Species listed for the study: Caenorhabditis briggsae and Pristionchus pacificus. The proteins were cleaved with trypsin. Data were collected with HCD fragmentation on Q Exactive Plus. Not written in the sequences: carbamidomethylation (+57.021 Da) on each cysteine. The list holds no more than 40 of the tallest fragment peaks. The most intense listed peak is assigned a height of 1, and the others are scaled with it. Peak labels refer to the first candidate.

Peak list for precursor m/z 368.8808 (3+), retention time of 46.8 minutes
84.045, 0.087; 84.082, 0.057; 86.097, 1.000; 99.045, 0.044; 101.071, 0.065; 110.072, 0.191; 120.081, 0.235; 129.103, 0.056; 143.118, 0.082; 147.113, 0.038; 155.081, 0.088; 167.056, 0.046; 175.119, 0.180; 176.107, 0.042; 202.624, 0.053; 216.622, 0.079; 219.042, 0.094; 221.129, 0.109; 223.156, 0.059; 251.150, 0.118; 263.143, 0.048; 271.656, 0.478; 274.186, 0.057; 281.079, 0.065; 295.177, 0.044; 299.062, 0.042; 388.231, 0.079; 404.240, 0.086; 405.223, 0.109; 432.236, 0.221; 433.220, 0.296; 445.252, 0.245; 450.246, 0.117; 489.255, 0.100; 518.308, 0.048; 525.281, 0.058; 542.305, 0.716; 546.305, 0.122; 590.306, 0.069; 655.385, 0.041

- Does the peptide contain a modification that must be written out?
  Nope.

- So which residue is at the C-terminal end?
  R, arginine.

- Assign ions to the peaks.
  immonium Q-NH3 at 84.045, immonium L/I at 86.097, a1 at 101.071, immonium H at 110.072, int. PG at 155.081, y1 at 175.119, b4-H2O++ at 216.622, int. LH-CO at 223.156, int. LH at 251.150, y5-NH3++ at 263.143, y5++ at 271.656, y2 at 274.186, b3-H2O at 295.177, y3 at 388.231, int. HIPG at 405.223, b4-H2O at 432.236, b4-NH3 at 433.220, y4 at 445.252, b4 at 450.246, y5-NH3 at 525.281, y5 at 542.305, b5-NH3 at 546.305, y6 at 655.385

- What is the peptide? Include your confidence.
  - QALHIPGNVR, probability 99%

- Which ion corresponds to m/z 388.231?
  At m/z 388.231: y3, corresponding to the last 3 residues (NVR), charge 1+.

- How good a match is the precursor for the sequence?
  We calculate m/z 368.8806, so the error is +0.5 ppm.